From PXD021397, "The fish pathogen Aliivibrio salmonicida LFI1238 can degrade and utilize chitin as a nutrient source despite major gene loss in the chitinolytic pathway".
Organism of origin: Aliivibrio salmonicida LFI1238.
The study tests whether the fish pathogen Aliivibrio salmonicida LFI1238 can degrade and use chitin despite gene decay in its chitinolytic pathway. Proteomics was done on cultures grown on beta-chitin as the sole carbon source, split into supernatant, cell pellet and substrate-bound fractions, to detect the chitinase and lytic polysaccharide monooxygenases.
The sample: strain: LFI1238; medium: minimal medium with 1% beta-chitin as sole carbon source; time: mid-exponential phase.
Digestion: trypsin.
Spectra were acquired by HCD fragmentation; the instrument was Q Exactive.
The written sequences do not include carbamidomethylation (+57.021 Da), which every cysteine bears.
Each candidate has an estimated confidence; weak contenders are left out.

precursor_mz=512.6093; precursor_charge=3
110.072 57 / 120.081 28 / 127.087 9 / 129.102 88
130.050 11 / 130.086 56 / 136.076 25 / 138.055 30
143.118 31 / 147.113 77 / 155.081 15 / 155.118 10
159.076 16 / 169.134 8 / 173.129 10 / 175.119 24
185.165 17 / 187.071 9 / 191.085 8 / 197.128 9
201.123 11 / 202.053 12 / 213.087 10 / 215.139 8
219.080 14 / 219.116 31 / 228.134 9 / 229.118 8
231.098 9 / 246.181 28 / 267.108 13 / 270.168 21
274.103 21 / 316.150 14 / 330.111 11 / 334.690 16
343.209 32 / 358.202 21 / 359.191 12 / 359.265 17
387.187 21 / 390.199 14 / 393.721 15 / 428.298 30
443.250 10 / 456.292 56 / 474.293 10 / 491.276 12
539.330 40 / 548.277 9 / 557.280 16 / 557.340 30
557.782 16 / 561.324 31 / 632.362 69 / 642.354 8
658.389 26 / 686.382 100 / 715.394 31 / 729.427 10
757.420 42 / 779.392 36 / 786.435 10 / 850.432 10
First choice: RVSITEAM(ox)ASDLVK
Reliability: very high, 99%
Competing matches: nothing close
Monoisotopic mass: 1534.8025 Da | Mass error: +2.3 ppm | Protein match: Phosphoglucomutase (pgm, B6EHM4) | Residues: 190-203 | Observed mass: 1534.806 Da
Peak assignments: 686.382: b6, 129.102: y1-H2O, 147.113: y1, 632.362: y6, 130.086: y1-NH3, 456.292: b4, 757.420: b7, 539.330: b5-H2O, 779.392: y7, 343.209: b3, 561.324: y5, 715.394: y7-CH4SO, 557.340: b5, 428.298: a4, 246.181: y2, 120.081: b2-NH3²⁺, 658.389: a6, 270.168: b5-H2O²⁺, 274.103: int(ASD), 358.202: y7-CH4SO²⁺, 387.187: int(ASDL), 359.265: y3, 159.076: int(AS), 334.690: b6-H2O²⁺, 316.150: int(SDL), 219.080: int(AM(ox)), 390.199: y7²⁺, 491.276: parent-CH4SO³⁺, 201.123: int(SI), 729.427: a7, 850.432: y8, 173.129: int(SI-CO), 786.435: y8-CH4SO, 474.293: y4, 213.087: int(TE-H2O), 231.098: int(TE), 197.128: int(IT-H2O), 229.118: int(DL), 215.139: int(IT), 191.085: int(AM(ox)-CO)